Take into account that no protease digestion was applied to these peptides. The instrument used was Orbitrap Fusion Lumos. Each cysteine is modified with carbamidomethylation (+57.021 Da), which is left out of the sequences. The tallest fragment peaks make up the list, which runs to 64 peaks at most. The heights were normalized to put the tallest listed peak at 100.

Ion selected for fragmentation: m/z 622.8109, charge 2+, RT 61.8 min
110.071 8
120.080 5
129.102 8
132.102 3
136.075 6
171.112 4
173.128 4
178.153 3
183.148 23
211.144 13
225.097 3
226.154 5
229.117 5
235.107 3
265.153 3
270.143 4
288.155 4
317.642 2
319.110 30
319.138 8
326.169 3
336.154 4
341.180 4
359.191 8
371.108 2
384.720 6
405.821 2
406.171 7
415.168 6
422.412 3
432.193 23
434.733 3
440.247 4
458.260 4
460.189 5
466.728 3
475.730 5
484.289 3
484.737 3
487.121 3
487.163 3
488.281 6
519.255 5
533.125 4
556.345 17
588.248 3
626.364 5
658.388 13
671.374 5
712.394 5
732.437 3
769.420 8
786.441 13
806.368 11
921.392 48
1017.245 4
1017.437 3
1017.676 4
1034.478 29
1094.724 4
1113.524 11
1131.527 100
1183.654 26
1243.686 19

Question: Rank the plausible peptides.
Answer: IPIDGTELSHY
Certainty: firm, 99%

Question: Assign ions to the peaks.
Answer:
mz,ion
319.138,y2 +HY
406.171,y3 +S
519.255,y4 +L
806.368,y7 +GTE
921.392,y8 +D
1034.478,y9 +I
1131.527,y10 +P
211.144,b2 +IP
1113.524,y10-H2O
183.148,a2
225.097,SH internal
229.117,ID internal
326.169,PID internal
110.071,immonium H
136.075,immonium Y

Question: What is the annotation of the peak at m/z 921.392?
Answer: The signal at m/z 921.392 is annotated y8: the last 8 residues (DGTELSHY), charge 1+.

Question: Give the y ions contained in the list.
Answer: y2, y3, y4, y7, y8, y9 and y10.

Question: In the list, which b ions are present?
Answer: b2.